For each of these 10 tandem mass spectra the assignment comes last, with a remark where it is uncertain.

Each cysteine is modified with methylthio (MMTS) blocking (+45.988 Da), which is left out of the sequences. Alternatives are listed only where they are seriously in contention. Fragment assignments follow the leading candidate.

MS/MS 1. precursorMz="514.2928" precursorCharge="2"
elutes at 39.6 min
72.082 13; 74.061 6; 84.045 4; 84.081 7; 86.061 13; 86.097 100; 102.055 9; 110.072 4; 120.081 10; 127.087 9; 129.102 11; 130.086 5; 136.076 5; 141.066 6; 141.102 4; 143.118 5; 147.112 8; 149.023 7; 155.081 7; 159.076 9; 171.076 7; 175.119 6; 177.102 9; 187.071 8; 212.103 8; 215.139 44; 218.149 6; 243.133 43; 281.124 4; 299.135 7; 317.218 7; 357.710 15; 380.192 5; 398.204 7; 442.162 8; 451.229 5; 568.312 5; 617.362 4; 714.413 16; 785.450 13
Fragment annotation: no ion series assigned
Rank 1: no confident match

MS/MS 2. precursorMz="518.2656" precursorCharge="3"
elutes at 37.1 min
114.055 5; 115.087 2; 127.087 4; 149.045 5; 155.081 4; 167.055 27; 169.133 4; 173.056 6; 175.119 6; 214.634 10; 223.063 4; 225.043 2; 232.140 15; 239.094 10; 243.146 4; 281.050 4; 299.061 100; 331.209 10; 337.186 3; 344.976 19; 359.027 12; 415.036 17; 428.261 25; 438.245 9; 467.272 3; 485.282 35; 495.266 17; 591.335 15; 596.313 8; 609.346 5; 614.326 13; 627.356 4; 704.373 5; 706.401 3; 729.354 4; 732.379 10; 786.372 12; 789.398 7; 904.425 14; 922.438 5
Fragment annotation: 175.119 [y1] | 232.140 [y2] | 331.209 [y3] | 428.261 [y4] | 214.634 [y4++]
Rank 1: GSEIQSSSALYPVGR selected as M+2 (80%)

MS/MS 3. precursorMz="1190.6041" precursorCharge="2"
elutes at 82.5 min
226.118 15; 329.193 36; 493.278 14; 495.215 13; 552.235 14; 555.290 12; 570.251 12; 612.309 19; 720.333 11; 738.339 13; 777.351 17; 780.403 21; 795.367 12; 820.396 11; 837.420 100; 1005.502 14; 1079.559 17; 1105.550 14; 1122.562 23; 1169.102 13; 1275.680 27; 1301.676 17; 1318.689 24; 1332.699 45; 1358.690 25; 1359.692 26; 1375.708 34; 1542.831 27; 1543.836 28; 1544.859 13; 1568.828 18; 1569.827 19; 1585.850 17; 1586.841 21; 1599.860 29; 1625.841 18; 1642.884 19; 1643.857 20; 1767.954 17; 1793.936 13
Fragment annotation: 329.193 [y3] | 1079.559 [y11] | 1332.699 [y14] | 1585.850 [y17] | 1642.884 [y18] | 570.251 [b7] | 738.339 [b9] | 795.367 [b10] | 1568.828 [y17-NH3] | 1625.841 [y18-NH3] | 1793.936 [y20-NH3] | 495.215 [b6-H2O] | 552.235 [b7-H2O] | 720.333 [b9-H2O] | 777.351 [b10-H2O] | 226.118 [int(GPA)] | 1569.827 [y17-NH3 isotope] | 1586.841 [y17 isotope]
Rank 1: GETGPAGPAGPVGPVGARGPAGP[Oxidation]QGPR (10%); GETGPAGPAGPVGPVGARGP[Oxidation]AGPQGPR (10%); GETGPAGPAGPVGP[Oxidation]VGARGPAGPQGPR (10%); GETGPAGPAGP[Oxidation]VGPVGARGPAGPQGPR (5%)

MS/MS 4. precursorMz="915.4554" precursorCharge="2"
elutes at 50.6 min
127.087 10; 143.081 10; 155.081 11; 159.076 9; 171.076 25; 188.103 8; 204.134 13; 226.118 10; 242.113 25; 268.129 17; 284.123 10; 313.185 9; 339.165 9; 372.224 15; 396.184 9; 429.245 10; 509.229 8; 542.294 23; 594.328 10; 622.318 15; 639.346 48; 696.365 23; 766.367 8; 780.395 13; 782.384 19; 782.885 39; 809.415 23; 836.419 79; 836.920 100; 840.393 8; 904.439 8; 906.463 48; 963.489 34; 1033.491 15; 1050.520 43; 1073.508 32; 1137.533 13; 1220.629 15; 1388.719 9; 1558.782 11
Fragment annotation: 204.134 [y2] | 372.224 [y4] | 429.245 [y5] | 542.294 [y6] | 639.346 [y7] | 696.365 [y8] | 809.415 [y9] | 906.463 [y10] | 963.489 [y11] | 1050.520 [y12] | 1220.629 [y14] | 836.419 [y19++] | 159.076 [b2] | 780.395 [b9] | 622.318 [y7-NH3] | 1033.491 [y12-NH3] | 127.087 [int(GP-CO)] | 143.081 [int(P[Oxidation]G-CO)] | 155.081 [int(GP)] | 171.076 [int(P[Oxidation]G)] | 226.118 [int(GPA)] | 242.113 [int(GPS)] | 268.129 [int(GPP[Oxidation])] | 339.165 [int(P[Oxidation]GPA)] | 396.184 [int(P[Oxidation]GPAG)] | 836.920 [y19++ isotope]
Rank 1: TGPP[Oxidation]GPSGISGPP[Oxidation]GPP[Oxidation]GPAGK (45%); TGP[Oxidation]PGPSGISGPP[Oxidation]GPP[Oxidation]GPAGK (25%)

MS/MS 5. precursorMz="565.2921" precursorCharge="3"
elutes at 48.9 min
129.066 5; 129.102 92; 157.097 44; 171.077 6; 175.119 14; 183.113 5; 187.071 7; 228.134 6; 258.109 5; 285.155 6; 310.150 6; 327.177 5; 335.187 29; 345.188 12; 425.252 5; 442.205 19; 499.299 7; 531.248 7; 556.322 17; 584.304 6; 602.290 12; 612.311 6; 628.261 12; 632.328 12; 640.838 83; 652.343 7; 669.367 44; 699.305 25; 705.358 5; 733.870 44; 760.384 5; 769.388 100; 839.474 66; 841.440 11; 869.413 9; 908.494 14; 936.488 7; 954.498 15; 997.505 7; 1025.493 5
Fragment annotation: 175.119 [y1] | 640.838 [y14++] | 705.358 [y15++] | 733.870 [y16++] | 129.066 [b2] | 228.134 [b3] | 285.155 [b4] | 699.305 [b10] | 760.384 [b18++] | 632.328 [y14-NH3++]
Rank 1: AGVGEGGGGGGRLGH[Oxidation]GRAR (35%)

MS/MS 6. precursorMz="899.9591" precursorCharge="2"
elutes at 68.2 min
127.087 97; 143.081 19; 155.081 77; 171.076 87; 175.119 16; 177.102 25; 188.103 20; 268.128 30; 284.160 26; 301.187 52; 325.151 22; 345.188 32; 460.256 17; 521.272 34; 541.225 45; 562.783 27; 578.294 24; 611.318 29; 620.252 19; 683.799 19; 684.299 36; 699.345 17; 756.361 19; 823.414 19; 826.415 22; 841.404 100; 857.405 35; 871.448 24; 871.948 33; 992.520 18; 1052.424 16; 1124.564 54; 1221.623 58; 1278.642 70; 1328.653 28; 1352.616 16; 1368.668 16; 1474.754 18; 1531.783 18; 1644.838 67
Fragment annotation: 175.119 [y1] | 345.188 [y3] | 699.345 [y7] | 756.361 [y8] | 857.405 [y9] | 1124.564 [y12] | 562.783 [y12++] | 1221.623 [y13] | 611.318 [y13++] | 1278.642 [y14] | 1474.754 [y16] | 1531.783 [y17] | 1644.838 [y18] | 871.448 [y19++] | 155.081 [b2] | 268.128 [b3] | 325.151 [b4] | 521.272 [b6] | 578.294 [b7] | 127.087 [a2] | 143.081 [int(P[Oxidation]G-CO)] | 171.076 [int(P[Oxidation]G)] | 871.948 [y19++ isotope]
Rank 1: GPP[Oxidation]GPVGPPGLTGPAGEP[Oxidation]GR (75%)

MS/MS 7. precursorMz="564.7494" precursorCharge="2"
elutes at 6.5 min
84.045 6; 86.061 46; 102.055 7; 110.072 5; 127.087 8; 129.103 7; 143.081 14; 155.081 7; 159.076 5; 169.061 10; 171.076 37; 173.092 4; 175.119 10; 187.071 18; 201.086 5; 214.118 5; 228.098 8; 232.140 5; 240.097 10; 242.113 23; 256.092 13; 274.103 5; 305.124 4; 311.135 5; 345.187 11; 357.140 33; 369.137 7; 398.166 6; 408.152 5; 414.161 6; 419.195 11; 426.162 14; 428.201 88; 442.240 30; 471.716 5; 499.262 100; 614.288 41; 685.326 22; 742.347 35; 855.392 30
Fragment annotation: 175.119 [y1] | 232.140 [y2] | 345.187 [y3] | 442.240 [y4] | 499.262 [y5] | 614.288 [y6] | 685.326 [y7] | 742.347 [y8] | 855.392 [y9] | 428.201 [y9++] | 471.716 [y10++] | 187.071 [b2] | 274.103 [b3] | 419.195 [y9-H2O++] | 169.061 [b2-H2O] | 256.092 [b3-H2O] | 369.137 [b4-H2O] | 426.162 [b5-H2O] | 102.055 [a1] | 159.076 [a2] | 127.087 [int(GP-CO)] | 143.081 [int(P[Oxidation]G-CO)] | 155.081 [int(GP)] | 171.076 [int(P[Oxidation]G)] | 173.092 [int(SP[Oxidation]-CO)] | 201.086 [int(SP[Oxidation])] | 242.113 [int(P[Oxidation]GA)] | 357.140 [int(P[Oxidation]GAD)] | 414.161 [int(P[Oxidation]GADG)] | 84.045 [imm. E-H2O]
Rank 1: EGSP[Oxidation]GADGPP[Oxidation]GR (75%)

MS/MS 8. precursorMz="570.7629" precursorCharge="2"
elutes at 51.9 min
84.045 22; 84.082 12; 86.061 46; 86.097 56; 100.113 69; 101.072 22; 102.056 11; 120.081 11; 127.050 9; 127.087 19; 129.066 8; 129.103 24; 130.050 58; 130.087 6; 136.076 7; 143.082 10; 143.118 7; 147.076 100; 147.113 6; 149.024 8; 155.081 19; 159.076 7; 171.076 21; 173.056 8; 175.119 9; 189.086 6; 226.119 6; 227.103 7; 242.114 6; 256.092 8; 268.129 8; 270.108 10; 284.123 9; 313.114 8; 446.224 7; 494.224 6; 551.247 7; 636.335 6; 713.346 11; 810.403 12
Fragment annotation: 147.113 [y1] | 713.346 [y7] | 810.403 [y8] | 129.103 [y1-H2O] | 130.087 [y1-NH3] | 256.092 [b3-H2O] | 313.114 [b4-H2O] | 159.076 [a2] | 84.045 [imm. E-H2O] | 84.082 [imm. K-NH3] | 102.056 [imm. E]
Rank 1: GESGPP[Oxidation]GP[Oxidation]P[Oxidation]GP[Oxidation]K (25%)

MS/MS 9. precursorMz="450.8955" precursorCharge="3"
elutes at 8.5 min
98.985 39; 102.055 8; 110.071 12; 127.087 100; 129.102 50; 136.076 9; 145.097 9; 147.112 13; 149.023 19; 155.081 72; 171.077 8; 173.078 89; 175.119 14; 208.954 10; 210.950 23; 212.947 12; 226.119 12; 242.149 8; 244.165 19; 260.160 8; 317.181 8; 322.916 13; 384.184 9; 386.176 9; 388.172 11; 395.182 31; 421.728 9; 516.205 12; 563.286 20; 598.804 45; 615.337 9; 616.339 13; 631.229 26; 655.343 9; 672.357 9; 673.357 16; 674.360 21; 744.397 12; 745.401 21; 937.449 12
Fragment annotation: 147.112 [y1] | 260.160 [y2] | 317.181 [y3] | 563.286 [y12++] | 598.804 [y13++] | 155.081 [b2] | 226.119 [b3] | 129.102 [y1-H2O] | 242.149 [y2-H2O] | 127.087 [a2] | 102.055 [imm. E]
Rank 1: GPAGERGSPGPAGP[Oxidation]K (30%); GPAGERGSP[Oxidation]GPAGPK (5%)

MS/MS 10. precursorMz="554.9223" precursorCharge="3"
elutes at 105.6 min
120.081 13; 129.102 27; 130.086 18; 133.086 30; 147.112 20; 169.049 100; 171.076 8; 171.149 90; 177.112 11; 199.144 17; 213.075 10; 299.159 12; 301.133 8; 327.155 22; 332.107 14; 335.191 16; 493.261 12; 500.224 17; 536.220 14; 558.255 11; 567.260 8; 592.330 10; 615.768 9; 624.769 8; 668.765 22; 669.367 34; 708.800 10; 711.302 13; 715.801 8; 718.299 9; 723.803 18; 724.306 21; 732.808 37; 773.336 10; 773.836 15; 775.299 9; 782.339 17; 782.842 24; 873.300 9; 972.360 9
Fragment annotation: 147.112 [y1] | 335.191 [y3] | 493.261 [y5] | 592.330 [y6] | 624.769 [y11++] | 732.808 [y13++] | 782.339 [y14++] | 199.144 [b2] | 129.102 [y1-H2O] | 130.086 [y1-NH3] | 615.768 [y11-H2O++] | 723.803 [y13-H2O++] | 724.306 [y13-NH3++] | 773.336 [y14-H2O++] | 773.836 [y14-NH3++] | 171.149 [a2] | 120.081 [imm. F] | 782.842 [y14++ isotope]
Rank 1: VVSEDFLQDVSASTK and a calcium ion in place of two protons (+37.947 Da), position not fixed by the fragments (90%)

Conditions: The sample analysed here came from Homo sapiens. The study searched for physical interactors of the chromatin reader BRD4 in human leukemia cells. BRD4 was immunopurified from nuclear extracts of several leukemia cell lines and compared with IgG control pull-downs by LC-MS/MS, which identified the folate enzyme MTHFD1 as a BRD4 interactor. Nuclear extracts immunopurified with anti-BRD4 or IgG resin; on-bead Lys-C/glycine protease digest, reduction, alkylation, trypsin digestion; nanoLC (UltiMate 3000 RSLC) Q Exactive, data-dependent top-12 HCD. The sample: material: nuclear extract of leukemia cells; treatment: IgG control pull-down; extract: BRD4 immunopurification, on-bead digest. Digestion enzyme: trypsin. MS/MS on Q Exactive, fragmentation by HCD.